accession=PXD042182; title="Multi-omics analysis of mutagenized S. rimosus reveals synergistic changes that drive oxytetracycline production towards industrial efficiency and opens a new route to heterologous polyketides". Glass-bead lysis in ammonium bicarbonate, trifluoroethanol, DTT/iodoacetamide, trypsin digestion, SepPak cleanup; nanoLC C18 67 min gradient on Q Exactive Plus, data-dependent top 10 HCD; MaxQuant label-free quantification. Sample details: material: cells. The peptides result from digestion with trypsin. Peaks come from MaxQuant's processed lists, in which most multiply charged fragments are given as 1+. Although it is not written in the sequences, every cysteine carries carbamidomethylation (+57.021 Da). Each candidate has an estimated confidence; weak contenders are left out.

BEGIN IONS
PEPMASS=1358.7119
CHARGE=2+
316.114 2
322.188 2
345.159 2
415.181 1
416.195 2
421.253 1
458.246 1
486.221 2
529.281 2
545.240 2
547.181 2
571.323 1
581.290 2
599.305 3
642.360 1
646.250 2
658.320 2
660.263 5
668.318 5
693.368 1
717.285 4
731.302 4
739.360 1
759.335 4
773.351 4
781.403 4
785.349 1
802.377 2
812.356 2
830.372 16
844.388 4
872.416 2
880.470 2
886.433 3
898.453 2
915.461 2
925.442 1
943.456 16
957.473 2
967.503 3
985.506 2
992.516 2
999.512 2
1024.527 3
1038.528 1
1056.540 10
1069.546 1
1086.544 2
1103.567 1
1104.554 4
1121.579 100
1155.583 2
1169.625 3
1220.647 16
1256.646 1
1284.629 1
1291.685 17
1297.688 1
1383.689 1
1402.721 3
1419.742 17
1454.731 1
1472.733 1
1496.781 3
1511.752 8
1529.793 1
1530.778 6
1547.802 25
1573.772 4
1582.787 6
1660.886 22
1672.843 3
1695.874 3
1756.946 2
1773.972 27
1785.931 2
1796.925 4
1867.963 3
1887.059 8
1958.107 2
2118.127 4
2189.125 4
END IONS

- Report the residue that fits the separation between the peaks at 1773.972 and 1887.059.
  The gap is 113.087, which matches leucine or isoleucine (L/I), residue mass 113.084.

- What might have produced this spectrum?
  IAVDEACAILLQQAVPGSVLSCVFR (99%)

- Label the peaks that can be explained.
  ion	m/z
y10	1121.579
y16	1773.972
y14	1547.802
y15	1660.886
y12	1291.685
y13	1419.742
b9	943.456
y11	1220.647
b8	830.372
b10	1056.540
y17	1887.059
y14-NH3	1530.778
y5	668.318
y19	2118.127
y6	781.403
y10-NH3	1104.554
b7	759.335
b11	1169.625
y13-NH3	1402.721
b6	599.305
y8	967.503
y9	1024.527
b14	1496.781
y16-NH3	1756.946
a9	915.461
y4	581.290
y18	1958.107
y7	880.470
a8	802.377
CAI internal	345.159
b8-H2O	812.356
DEA internal	316.114
y2	322.188
ACAI internal	416.195
b9-H2O	925.442
y3	421.253
CAIL internal	458.246
b12	1297.688
y14-H2O	1529.793
AVDE internal	415.181
b10-H2O	1038.528
y10-H2O	1103.567